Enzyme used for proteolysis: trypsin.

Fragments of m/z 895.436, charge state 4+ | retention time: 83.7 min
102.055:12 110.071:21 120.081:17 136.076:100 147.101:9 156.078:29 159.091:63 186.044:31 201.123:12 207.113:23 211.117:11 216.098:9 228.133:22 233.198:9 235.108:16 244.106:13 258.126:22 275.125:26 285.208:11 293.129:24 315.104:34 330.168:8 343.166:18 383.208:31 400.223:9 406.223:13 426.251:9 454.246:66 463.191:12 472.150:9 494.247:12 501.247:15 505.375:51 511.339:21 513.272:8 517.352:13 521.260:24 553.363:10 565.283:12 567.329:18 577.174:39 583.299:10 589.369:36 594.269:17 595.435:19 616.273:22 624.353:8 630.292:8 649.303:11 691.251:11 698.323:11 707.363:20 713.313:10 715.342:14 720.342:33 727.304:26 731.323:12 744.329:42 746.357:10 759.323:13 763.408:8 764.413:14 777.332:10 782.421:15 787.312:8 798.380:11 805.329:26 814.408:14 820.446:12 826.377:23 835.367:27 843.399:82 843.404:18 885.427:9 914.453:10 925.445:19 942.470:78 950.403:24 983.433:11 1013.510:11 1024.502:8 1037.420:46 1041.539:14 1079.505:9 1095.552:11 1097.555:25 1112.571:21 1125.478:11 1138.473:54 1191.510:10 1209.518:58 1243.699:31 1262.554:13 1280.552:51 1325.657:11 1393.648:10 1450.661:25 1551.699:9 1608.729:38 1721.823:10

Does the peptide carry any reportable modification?
No.

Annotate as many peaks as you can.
[(156.08, "y(1)"), (406.22, "y(3)"), (136.08, "y(3)^3"), (649.30, "y(5)"), (720.34, "y(6)"), (835.37, "y(7)"), (950.40, "y(8)"), (1037.42, "y(9)"), (1138.47, "y(10)"), (1209.52, "y(11)"), (1280.55, "y(12)"), (1393.65, "y(13)"), (1450.66, "y(14)"), (1551.70, "y(15)"), (1608.73, "y(16)"), (1721.82, "y(17)"), (1079.51, "y(30)^3"), (228.13, "b(2)"), (343.17, "b(3)"), (630.29, "b(5)"), (744.33, "b(6)"), (843.40, "b(7)"), (942.47, "b(8)"), (1041.54, "b(9)"), (1112.57, "b(10)"), (275.13, "y(2)-H2O"), (1191.51, "y(11)-H2O"), (1262.55, "y(12)-H2O"), (727.30, "b(6)-NH3"), (826.38, "b(7)-NH3"), (925.45, "b(8)-NH3"), (1024.50, "b(9)-NH3"), (1095.55, "b(10)-NH3"), (207.11, "int. AY-CO"), (216.10, "int. TN"), (235.11, "int. AY"), (258.13, "int. WA"), (383.21, "int. PVW"), (454.25, "int. PVWA"), (501.25, "int. WTNV"), (567.33, "int. PVWAI"), (624.35, "int. PVWAIG"), (102.06, "E immonium"), (110.07, "H immonium"), (159.09, "W immonium")]

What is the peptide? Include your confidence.
VQDWTNVVVAYEPVWAIGTGLAATSDDAQDIHH (0.99)

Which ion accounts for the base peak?
The ion y(3)^3 gives the peak at m/z 136.076; it corresponds to the last 3 residues (IHH), charge 3+.

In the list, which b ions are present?
b2, b3, b5, b6, b7, b8, b9 and b10.

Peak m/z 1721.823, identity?
That's y(17) at m/z 1721.823, in other words the last 17 residues (IGTGLAATSDDAQDIHH), charge 1+.